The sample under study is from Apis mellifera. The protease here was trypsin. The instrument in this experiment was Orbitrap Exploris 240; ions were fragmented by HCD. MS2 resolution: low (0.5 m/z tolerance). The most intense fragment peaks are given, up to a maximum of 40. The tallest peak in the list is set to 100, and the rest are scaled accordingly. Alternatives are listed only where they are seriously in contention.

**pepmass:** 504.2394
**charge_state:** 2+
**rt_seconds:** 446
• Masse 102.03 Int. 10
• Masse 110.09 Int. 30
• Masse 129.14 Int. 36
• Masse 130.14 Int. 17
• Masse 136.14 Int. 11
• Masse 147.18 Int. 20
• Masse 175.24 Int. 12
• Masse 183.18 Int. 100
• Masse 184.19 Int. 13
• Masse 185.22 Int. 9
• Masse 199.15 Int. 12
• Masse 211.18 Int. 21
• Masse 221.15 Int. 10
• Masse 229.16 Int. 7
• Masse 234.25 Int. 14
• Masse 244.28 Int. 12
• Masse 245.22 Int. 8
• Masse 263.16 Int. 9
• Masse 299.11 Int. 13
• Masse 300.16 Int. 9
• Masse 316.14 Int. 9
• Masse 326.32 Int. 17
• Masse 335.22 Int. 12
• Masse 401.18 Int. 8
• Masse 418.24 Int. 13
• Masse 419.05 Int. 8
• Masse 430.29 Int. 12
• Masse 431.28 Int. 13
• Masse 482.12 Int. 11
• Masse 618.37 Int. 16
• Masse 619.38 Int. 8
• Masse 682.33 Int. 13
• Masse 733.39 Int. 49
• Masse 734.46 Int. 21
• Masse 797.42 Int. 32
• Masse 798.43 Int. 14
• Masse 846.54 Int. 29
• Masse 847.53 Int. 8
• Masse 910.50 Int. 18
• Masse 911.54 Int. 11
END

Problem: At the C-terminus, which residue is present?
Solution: The residue is lysine (K).

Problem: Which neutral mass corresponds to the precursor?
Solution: 1006.464 Da. Working: subtract the proton mass 1.00728 from the m/z, then multiply by 2.

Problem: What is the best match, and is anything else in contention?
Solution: PLDAEM[Oxidation]TSK (very high, 99%)

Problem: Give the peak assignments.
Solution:
ion	m/z
y1-H2O	129.14
y1	147.18
a2	183.18
b2	211.18
y2	234.25
b3	326.32
y3	335.22
y6	682.33
y7	797.42
y7 isotope	798.43
y8	910.50
y8 isotope	911.54

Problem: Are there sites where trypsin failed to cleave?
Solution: None were missed.